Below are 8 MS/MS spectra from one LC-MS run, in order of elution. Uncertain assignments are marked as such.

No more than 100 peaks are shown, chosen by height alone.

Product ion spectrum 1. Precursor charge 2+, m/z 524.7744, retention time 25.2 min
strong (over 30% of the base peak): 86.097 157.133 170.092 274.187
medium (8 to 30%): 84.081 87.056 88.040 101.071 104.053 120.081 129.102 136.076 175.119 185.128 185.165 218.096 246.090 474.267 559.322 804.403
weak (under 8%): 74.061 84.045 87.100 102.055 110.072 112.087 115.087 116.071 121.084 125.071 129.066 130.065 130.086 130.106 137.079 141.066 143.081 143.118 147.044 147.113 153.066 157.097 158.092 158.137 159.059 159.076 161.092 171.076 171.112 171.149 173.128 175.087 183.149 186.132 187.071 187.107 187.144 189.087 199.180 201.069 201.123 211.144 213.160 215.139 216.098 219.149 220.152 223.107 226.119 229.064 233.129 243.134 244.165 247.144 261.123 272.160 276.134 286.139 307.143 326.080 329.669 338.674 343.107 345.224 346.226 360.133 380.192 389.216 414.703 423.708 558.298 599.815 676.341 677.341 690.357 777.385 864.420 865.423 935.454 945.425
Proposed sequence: LASTW[Oxidation]EGIR - 90%
Error: -0.6 ppm | Explained intensity: 36% | Protein match: Transaldolase (tal, B6ERE2) | Residues the ladder does not order: G7-I8
Identified fragments: 175.119: y1 | 345.224: y3 | 474.267: y4 | 676.341: y5 | 338.674: y5^2 | 777.385: y6 | 864.420: y7 | 935.454: y8 | 185.128: b2 | 272.160: b3 | 158.092: y1-NH3 | 329.669: y5-H2O^2 | 380.192: y6-H2O^2 | 423.708: y7-H2O^2 | 157.133: a2 | 244.165: a3 | 74.061: T immonium | 84.045: E-H2O immonium | 86.097: L/I immonium | 102.055: E immonium | 112.087: R-NH3 immonium | 87.100: L/I immonium isotope | 158.137: a2 isotope | 186.132: b2 isotope | 346.226: y3 isotope | 677.341: y5 isotope | 865.423: y7 isotope

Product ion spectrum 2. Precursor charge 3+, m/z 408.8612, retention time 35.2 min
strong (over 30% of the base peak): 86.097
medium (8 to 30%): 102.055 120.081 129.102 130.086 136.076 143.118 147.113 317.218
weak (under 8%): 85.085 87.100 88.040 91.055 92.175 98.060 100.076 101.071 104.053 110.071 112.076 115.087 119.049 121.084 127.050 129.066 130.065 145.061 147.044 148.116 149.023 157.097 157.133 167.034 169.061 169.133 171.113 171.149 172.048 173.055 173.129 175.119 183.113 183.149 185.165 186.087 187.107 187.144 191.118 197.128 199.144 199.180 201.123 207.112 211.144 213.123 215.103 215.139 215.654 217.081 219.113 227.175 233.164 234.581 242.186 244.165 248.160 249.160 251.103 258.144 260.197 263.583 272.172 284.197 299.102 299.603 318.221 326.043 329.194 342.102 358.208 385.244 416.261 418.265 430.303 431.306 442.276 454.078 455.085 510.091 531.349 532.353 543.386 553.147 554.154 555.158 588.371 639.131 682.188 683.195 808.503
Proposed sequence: VGDEVEIIGIK, carrying an iron(III) ion in place of three protons (+52.911 Da) at an undetermined site - 90%
Protein match: Elongation factor Tu (tuf, B6ENS0)
Identified fragments: 147.113: y1 | 260.197: y2 | 317.218: y3 | 430.303: y4 | 215.654: y4^2 | 543.386: y5 | 157.097: b2 | 454.078: b4 | 553.147: b5 | 682.188: b6 | 130.086: y1-NH3 | 242.186: y2-H2O | 129.102: a2 | 143.118: int. IG-CO | 145.061: int. GD-CO | 171.113: int. IG | 173.055: int. GD | 199.180: int. II-CO | 227.175: int. II | 284.197: int. IIG | 86.097: L/I immonium | 88.040: D immonium | 102.055: E immonium | 87.100: L/I immonium isotope | 148.116: y1 isotope | 318.221: y3 isotope | 431.306: y4 isotope | 683.195: b6 isotope

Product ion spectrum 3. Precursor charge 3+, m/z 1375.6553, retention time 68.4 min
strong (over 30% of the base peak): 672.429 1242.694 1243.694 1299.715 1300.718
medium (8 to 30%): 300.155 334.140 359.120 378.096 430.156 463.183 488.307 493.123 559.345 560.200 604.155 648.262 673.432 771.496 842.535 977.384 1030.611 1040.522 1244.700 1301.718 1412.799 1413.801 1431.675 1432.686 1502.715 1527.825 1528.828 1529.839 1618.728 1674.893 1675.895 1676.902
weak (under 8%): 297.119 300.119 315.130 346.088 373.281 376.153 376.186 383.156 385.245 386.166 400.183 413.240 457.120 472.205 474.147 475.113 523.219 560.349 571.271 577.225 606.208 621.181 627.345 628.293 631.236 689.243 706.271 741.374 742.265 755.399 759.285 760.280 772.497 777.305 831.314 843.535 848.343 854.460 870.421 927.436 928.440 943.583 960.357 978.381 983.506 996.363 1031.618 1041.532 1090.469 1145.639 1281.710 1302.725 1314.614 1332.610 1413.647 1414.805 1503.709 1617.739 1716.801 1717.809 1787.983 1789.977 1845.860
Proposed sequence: AFDENAEAEIKNVADVQDDDM[Oxidation]IFDLGPDSTAVLADIIK isolated at M+1 - 98%
Explained intensity: 87% | Protein match: Phosphoglycerate kinase (pgk, B6EMW2) | Residues the ladder does not order: A1-D3, K11-N12, Q17-M21, I36-K38
Identified fragments: 373.281: y3 | 488.307: y4 | 559.345: y5 | 672.429: y6 | 771.496: y7 | 842.535: y8 | 943.583: y9 | 1030.611: y10 | 1145.639: y11 | 1242.694: y12 | 1299.715: y13 | 1412.799: y14 | 1527.825: y15 | 1674.893: y16 | 1787.983: y17 | 334.140: b3 | 463.183: b4 | 577.225: b5 | 648.262: b6 | 777.305: b7 | 848.343: b8 | 977.384: b9 | 1090.469: b10 | 1332.610: b12 | 1431.675: b13 | 1502.715: b14 | 1617.739: b15 | 1716.801: b16 | 1281.710: y13-H2O | 560.200: b5-NH3 | 631.236: b6-NH3 | 760.280: b7-NH3 | 831.314: b8-NH3 | 960.357: b9-NH3 | 297.119: int. ENA-H2O | 300.119: int. PDS | 300.155: int. LAD | 315.130: int. ENA | 346.088: int. DDD | 359.120: int. DEN | 376.153: int. DM[Oxidation]I | 376.186: int. IFD | 378.096: int. DDM[Oxidation] | 385.245: int. TAVL | 386.166: int. NAEA | 400.183: int. NVAD | 413.240: int. LADI | 430.156: int. DENA | 472.205: int. PDSTA | 474.147: int. QDDD | 493.123: int. DDDM[Oxidation] | 523.219: int. DM[Oxidation]IF | 571.271: int. PDSTAV | 560.349: y5 isotope | 673.432: y6 isotope | 772.497: y7 isotope | 843.535: y8 isotope | 978.381: b9 isotope | 1031.618: y10 isotope | 1243.694: y12 isotope | 1244.700: y12 2nd isotope | 1300.718: y13 isotope | 1301.718: y13 2nd isotope | 1302.725: y13 3rd isotope | 1413.801: y14 isotope | 1414.805: y14 2nd isotope | 1432.686: b13 isotope | 1503.709: b14 isotope | 1528.828: y15 isotope | 1529.839: y15 2nd isotope | 1618.728: b15 isotope | 1675.895: y16 isotope | 1676.902: y16 2nd isotope | 1717.809: b16 isotope

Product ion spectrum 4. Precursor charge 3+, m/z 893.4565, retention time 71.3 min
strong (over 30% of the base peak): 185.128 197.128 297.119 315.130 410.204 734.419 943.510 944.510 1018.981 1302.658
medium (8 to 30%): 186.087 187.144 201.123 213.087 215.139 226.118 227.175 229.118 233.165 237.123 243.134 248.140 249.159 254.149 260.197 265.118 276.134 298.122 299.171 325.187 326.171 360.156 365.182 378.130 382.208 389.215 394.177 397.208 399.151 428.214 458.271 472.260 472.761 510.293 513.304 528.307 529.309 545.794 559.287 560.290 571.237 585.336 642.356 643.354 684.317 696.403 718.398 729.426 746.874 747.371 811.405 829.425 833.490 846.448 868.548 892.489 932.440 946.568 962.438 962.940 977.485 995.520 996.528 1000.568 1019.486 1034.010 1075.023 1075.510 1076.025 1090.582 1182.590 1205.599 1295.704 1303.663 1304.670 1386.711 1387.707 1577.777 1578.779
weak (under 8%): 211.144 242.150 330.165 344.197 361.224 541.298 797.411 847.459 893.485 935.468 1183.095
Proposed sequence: AIETLILDEADRMLDMGFGPVVDR isolated at M+2 - 99%
Explained intensity: 15% | Protein match: ATP-dependent RNA helicase SrmB (srmB, B6EMW4) | Residues the ladder does not order: A1-I2, E3-L5, I6-D11, R12-M13, L14-D15, G17-F18, P20-V21, V22-R24
Identified fragments: 389.215: y3 | 585.336: y5 | 642.356: y6 | 846.448: y8 | 977.485: y9 | 1205.599: y11 | 746.874: y13^2 | 1075.023: y19^2 | 185.128: b2 | 528.307: b5 | 829.425: y8-NH3 | 397.208: b4-H2O | 510.293: b5-H2O | 529.309: b5 isotope | 643.354: y6 isotope | 747.371: y13^2 isotope | 847.459: y8 isotope

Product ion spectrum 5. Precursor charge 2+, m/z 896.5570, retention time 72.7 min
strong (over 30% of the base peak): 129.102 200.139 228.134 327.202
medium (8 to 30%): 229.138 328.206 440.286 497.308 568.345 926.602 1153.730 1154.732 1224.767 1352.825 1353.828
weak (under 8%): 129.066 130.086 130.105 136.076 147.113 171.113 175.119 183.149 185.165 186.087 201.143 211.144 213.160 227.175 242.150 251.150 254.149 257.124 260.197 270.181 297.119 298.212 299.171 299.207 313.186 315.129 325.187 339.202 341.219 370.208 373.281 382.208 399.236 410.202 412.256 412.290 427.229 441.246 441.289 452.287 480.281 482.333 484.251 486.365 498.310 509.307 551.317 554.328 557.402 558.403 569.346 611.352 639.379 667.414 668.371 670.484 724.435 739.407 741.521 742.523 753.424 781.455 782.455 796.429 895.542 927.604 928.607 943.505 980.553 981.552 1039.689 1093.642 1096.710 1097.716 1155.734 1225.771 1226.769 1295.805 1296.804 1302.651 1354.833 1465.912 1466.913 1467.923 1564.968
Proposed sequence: [Carbamidomethyl]-VAVIGAAGGIGQALALLLK - 70% / something unlisted - 30%
Identified fragments: 147.113: y1 | 260.197: y2 | 373.281: y3 | 486.365: y4 | 557.402: y5 | 670.484: y6 | 741.521: y7 | 926.602: y9 | 1039.689: y10 | 1096.710: y11 | 1153.730: y12 | 1224.767: y13 | 1295.805: y14 | 1352.825: y15 | 1465.912: y16 | 1564.968: y17 | 228.134: b2 | 327.202: b3 | 440.286: b4 | 497.308: b5 | 568.345: b6 | 639.379: b7 | 753.424: b9 | 130.086: y1-NH3 | 129.102: a1 | 200.139: a2 | 299.207: a3 | 412.290: a4 | 129.066: int. GA | 171.113: int. AV | 185.165: int. VI-CO | 186.087: int. GQ | 213.160: int. VI | 227.175: int. LL | 242.150: int. IGA | 257.124: int. GQA | 270.181: int. VIG | 298.212: int. LAL | 299.171: int. IGQ | 313.186: int. QAL | 341.219: int. AVIG | 370.208: int. IGQA | 130.105: a1 isotope | 201.143: a2 isotope | 229.138: b2 isotope | 328.206: b3 isotope | 441.289: b4 isotope | 498.310: b5 isotope | 558.403: y5 isotope | 569.346: b6 isotope | 742.523: y7 isotope | 927.604: y9 isotope | 928.607: y9 2nd isotope | 1097.716: y11 isotope | 1154.732: y12 isotope | 1155.734: y12 2nd isotope | 1225.771: y13 isotope | 1226.769: y13 2nd isotope | 1296.804: y14 isotope | 1353.828: y15 isotope | 1354.833: y15 2nd isotope | 1466.913: y16 isotope | 1467.923: y16 2nd isotope

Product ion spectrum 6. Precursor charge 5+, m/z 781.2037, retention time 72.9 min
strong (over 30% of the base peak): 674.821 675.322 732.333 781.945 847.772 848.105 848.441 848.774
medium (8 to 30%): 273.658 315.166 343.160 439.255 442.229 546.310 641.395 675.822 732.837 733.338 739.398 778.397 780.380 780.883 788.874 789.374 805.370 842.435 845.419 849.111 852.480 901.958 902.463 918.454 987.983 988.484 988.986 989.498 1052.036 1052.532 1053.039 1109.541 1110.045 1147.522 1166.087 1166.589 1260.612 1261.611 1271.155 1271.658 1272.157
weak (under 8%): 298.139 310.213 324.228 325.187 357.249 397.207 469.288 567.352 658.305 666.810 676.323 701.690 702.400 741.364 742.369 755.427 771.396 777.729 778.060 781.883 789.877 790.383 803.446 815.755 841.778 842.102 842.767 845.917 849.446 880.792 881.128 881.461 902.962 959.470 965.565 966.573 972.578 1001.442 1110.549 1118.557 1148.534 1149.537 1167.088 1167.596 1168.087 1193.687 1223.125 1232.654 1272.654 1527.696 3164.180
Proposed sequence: AGDVVDTFIDNLVPLLDKGDIIIDGGNTNFPDTNRR isolated at M+2 - 99%
Explained intensity: 77% | Protein match: 6-phosphogluconate dehydrogenase, decarboxylating (gnd, B6ERV5) | Residues the ladder does not order: A1-V4, D6-T7, D10-N11, P14-L15, G25-D32, T33-R36
Identified fragments: 546.310: y4 | 273.658: y4^2 | 674.821: y12^2 | 732.333: y13^2 | 788.874: y14^2 | 845.419: y15^2 | 901.958: y16^2 | 959.470: y17^2 | 987.983: y18^2 | 1052.036: y19^2 | 701.690: y19^3 | 1109.541: y20^2 | 1166.087: y21^2 | 777.729: y21^3 | 1271.155: y23^2 | 847.772: y23^3 | 880.792: y24^3 | 343.160: b4 | 442.229: b5 | 658.305: b7 | 805.370: b8 | 918.454: b9 | 1147.522: b11 | 1260.612: b12 | 315.166: a4 | 310.213: int. LVP | 324.228: int. PLL | 439.255: int. PLLD | 567.352: int. PLLDK | 675.322: y12^2 isotope | 675.822: y12^2 2nd isotope | 676.323: y12^2 3rd isotope | 732.837: y13^2 isotope | 733.338: y13^2 2nd isotope | 778.060: y21^3 isotope | 778.397: y21^3 2nd isotope | 789.374: y14^2 isotope | 789.877: y14^2 2nd isotope | 845.917: y15^2 isotope | 848.105: y23^3 isotope | 848.441: y23^3 2nd isotope | 848.774: y23^3 3rd isotope | 881.128: y24^3 isotope | 881.461: y24^3 2nd isotope | 902.463: y16^2 isotope | 902.962: y16^2 2nd isotope | 988.484: y18^2 isotope | 988.986: y18^2 2nd isotope | 1052.532: y19^2 isotope | 1053.039: y19^2 2nd isotope | 1110.045: y20^2 isotope | 1110.549: y20^2 2nd isotope | 1148.534: b11 isotope | 1149.537: b11 2nd isotope | 1166.589: y21^2 isotope | 1167.088: y21^2 2nd isotope | 1167.596: y21^2 3rd isotope | 1261.611: b12 isotope | 1271.658: y23^2 isotope | 1272.157: y23^2 2nd isotope | 1272.654: y23^2 3rd isotope

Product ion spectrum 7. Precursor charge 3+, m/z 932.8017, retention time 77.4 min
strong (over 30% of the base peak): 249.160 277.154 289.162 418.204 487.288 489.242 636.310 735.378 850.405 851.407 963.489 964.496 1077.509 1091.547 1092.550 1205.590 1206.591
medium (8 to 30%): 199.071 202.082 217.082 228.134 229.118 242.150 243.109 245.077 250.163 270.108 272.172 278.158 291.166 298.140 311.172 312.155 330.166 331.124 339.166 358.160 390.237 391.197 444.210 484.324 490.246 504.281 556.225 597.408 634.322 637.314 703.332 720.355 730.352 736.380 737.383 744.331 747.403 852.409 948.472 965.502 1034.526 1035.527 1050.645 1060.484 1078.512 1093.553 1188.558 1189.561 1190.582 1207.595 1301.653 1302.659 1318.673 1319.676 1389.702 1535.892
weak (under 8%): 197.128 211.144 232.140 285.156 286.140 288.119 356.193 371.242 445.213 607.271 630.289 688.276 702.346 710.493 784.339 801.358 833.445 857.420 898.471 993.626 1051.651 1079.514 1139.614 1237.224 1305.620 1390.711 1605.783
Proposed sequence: IYINSELDEIDTALNGALDVFAEGGR isolated at M+1 - 99%
Explained intensity: 84% | Protein match: Ribosomal RNA small subunit methyltransferase H (rsmH, B6ELI3) | Residues the ladder does not order: I1-Y2, S5-E6, G25-R26
Identified fragments: 232.140: y2 | 289.162: y3 | 418.204: y4 | 489.242: y5 | 636.310: y6 | 735.378: y7 | 850.405: y8 | 963.489: y9 | 1034.526: y10 | 1091.547: y11 | 1205.590: y12 | 1318.673: y13 | 1389.702: y14 | 1605.783: y16 | 277.154: b2 | 390.237: b3 | 504.281: b4 | 720.355: b6 | 833.445: b7 | 948.472: b8 | 1077.509: b9 | 1190.582: b10 | 1305.620: b11 | 1188.558: y12-NH3 | 1301.653: y13-NH3 | 702.346: b6-H2O | 703.332: b6-NH3 | 1060.484: b9-NH3 | 249.160: a2 | 199.071: int. SE-H2O | 202.082: int. NS | 217.082: int. SE | 228.134: int. IN | 229.118: int. LD | 242.150: int. GAL | 243.109: int. NGA | 245.077: int. DE | 270.108: int. DTA-H2O | 285.156: int. LNG | 288.119: int. DTA | 312.155: int. SEL-H2O | 330.166: int. SEL | 331.124: int. NSE | 356.193: int. ALNG | 358.160: int. ELD | 391.197: int. YIN | 444.210: int. INSE | 250.163: a2 isotope | 278.158: b2 isotope | 490.246: y5 isotope | 637.314: y6 isotope | 736.380: y7 isotope | 737.383: y7 2nd isotope | 851.407: y8 isotope | 852.409: y8 2nd isotope | 964.496: y9 isotope | 965.502: y9 2nd isotope | 1035.527: y10 isotope | 1078.512: b9 isotope | 1079.514: b9 2nd isotope | 1092.550: y11 isotope | 1093.553: y11 2nd isotope | 1189.561: y12-NH3 isotope | 1206.591: y12 isotope | 1207.595: y12 2nd isotope | 1302.659: y13-NH3 isotope | 1319.676: y13 isotope | 1390.711: y14 isotope

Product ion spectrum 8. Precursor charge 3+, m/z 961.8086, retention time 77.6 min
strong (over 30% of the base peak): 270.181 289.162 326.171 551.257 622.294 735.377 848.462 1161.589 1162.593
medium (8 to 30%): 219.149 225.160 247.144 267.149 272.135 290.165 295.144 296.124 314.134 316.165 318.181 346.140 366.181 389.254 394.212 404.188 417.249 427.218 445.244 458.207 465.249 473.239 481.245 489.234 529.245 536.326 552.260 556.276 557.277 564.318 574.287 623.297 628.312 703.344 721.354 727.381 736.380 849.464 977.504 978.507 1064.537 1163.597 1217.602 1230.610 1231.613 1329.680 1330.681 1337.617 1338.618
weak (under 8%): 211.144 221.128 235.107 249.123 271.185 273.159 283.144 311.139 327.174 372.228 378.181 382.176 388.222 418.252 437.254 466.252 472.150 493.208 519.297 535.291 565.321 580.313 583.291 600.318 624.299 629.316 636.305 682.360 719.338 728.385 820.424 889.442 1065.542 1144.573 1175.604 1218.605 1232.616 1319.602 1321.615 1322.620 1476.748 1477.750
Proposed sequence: unidentified

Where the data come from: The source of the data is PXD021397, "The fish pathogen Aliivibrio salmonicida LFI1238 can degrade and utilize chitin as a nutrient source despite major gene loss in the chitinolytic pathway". The sample analysed here came from Aliivibrio salmonicida LFI1238. Conditions of this sample: strain: LFI1238; medium: minimal medium with 1% beta-chitin as sole carbon source; time: mid-exponential phase. Proteins were proteolysed with trypsin. Acquired on Q Exactive with HCD.